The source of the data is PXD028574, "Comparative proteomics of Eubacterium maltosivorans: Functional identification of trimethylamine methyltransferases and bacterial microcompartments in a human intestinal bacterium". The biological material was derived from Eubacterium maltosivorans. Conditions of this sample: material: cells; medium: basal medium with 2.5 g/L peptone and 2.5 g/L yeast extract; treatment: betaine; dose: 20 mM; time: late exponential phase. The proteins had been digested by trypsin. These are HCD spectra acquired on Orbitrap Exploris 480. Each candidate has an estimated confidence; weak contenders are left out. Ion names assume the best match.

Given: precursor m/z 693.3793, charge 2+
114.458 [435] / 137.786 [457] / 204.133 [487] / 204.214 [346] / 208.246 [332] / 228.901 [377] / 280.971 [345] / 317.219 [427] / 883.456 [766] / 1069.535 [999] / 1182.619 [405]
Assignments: 204.133 (y2) | 317.219 (y3) | 883.456 (b7) | 1069.535 (b8) | 1182.619 (b9)
Assignment: IRLEQENWIGK
Confidence: probable
Also possible: none found
PTMs: none | Formula: C62H100N18O18 | Calculated monoisotopic mass: 1384.7463 Da | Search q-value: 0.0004 | Residues whose order the peaks leave open: I1-N7, G10-K11